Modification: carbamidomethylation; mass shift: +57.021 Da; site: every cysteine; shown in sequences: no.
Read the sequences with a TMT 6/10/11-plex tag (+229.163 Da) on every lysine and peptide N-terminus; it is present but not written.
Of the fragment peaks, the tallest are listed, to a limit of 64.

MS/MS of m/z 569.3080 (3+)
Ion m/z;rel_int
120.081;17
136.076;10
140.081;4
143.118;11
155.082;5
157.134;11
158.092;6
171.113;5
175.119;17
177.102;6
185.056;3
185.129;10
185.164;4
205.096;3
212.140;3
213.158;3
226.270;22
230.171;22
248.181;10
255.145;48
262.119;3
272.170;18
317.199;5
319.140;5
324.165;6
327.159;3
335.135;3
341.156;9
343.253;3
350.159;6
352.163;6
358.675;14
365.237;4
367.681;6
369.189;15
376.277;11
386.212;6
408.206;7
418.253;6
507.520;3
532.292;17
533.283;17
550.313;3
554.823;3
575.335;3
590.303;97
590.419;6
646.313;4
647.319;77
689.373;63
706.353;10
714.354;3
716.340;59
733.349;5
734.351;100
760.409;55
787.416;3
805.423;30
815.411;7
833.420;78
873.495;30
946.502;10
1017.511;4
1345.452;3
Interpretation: STNDSVLAVGFNPR, high
PTMs: only the fixed ones
Calculated monoisotopic mass: 1704.8998 Da
Error: +1.4 ppm
Explained intensity: 83%
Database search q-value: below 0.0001
Protein: Echinoderm microtubule-associated protein-like 3 (EML3, Q32P44)
Taxon: Homo sapiens
Measured neutral mass: 1704.902 Da
Peak assignments:
120.081: imm F
143.118: internal AV-28
157.134: internal LA-28
158.092: y1-17
171.113: internal AV
175.119: y1
177.102: internal GF-28
185.129: internal LA
185.164: internal VL-28
205.096: internal GF
213.158: internal VL
230.171: whole tag
255.145: y2-17
262.119: internal FN
272.170: y2
317.199: b1
319.140: internal GFN
369.189: y3-17
386.212: y3
418.253: b2
532.292: b3
533.283: y4
590.303: y5
647.319: b4
689.373: y6
706.353: a5
716.340: b5-18
734.351: b5
760.409: y7
805.423: a6
815.411: b6-18
833.420: b6
873.495: y8
946.502: b7

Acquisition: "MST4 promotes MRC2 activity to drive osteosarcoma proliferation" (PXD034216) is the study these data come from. Origin (species): Homo sapiens. Sample details: strain: SaOS-2; material: osteosarcoma cells; tmt mix: MST4 overexpression and empty vector control, three replicates each. Digested with trypsin. Peptides were fragmented with HCD and the spectra were recorded on Orbitrap Fusion.